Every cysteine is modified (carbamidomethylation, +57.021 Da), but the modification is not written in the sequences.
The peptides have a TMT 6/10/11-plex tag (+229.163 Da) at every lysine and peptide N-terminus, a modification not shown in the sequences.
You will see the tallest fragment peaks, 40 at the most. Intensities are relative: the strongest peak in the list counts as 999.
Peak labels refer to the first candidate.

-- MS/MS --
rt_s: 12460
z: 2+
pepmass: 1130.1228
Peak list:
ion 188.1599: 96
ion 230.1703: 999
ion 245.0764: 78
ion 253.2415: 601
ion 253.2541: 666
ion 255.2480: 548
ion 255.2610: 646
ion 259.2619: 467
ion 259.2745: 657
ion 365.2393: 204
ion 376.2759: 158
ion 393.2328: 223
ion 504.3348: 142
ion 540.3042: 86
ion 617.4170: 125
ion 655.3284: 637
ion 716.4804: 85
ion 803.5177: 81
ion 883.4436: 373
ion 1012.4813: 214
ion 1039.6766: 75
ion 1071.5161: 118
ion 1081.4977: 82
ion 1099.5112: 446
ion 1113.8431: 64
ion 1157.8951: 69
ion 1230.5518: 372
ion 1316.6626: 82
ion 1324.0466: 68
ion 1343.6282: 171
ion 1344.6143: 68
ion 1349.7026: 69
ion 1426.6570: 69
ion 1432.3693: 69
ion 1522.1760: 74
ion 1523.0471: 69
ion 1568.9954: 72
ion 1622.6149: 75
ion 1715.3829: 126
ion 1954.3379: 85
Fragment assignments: 230.1703 -> tag ion | 365.2393 -> a1+ | 376.2759 -> y1+ | 393.2328 -> b1+ | 504.3348 -> y2+ | 540.3042 -> b2+ | 617.4170 -> y3+ | 655.3284 -> b3+ | 716.4804 -> y4+ | 803.5177 -> y5+ | 883.4436 -> b5+ | 1012.4813 -> b6+ | 1071.5161 -> a7+ | 1081.4977 -> b7-H2O+ | 1099.5112 -> b7+ | 1230.5518 -> b8+ | 1343.6282 -> b9+
Peptide candidates: {"YFDLDESMLLSVIQK": "secure"}
Elemental formula: C98[13C]8H169N19[15N]2O30S
Calculated mass: 2258.2274 Da
Bonds covered: 13 of 14
Organism: Mytilus galloprovincialis

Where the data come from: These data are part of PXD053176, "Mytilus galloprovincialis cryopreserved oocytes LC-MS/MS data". This sample is of Mytilus galloprovincialis origin. Recorded for this sample: material: oocytes; multiplexed conditions: seawater control, DMSO 1.5 M, ethylene glycol 1.5 M, each cryoprotectant with flash freezing or monitored slow freezing; fraction: 6. The protease here was trypsin. Data acquired on LTQ Orbitrap Elite.